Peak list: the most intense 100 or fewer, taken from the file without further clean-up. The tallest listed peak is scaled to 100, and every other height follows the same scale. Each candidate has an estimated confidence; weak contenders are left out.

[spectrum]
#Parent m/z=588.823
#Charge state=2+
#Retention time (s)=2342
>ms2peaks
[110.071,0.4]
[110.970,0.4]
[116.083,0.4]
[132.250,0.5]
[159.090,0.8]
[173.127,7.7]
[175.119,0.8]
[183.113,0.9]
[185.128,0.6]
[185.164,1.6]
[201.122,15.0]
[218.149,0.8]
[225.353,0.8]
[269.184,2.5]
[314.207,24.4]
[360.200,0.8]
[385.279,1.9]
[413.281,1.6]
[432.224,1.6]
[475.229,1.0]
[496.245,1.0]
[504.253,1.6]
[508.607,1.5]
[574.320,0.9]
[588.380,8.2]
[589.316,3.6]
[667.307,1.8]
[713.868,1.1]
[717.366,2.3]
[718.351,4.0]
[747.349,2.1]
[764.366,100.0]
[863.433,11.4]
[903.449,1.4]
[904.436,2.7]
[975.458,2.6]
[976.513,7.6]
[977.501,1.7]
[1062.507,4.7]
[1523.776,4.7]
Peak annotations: 175.119 is y1 +R | 504.253 is y4 +NTN | 667.307 is y5 +Y | 764.366 is y6 +P | 863.433 is y7 +V | 432.224 is y7++ | 976.513 is y8 +L | 201.122 is b2 +SL | 314.207 is b3 +L | 413.281 is b4 +V | 747.349 is y6-NH3 | 183.113 is b2-H2O | 173.127 is a2 | 385.279 is a4
Top hit: SLLVPYNTNR [high, 99%]
PTMs: none | Molecular formula: C52H85N15O16 | Bonds covered: 6 of 9 | From protein: Hexamethylene bisacetamide inducible, isoform B (Hexim, Q8INF6) | Position in protein: 103-112 | Observed mass: 1175.631 Da

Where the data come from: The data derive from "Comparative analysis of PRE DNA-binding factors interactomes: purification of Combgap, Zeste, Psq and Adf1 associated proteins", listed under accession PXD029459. organism=Drosophila melanogaster. Sample conditions: strain: S2 cells; material: nuclear extract; extract: immunoprecipitation eluate. Digested with trypsin. MS instrument: Orbitrap Fusion Lumos.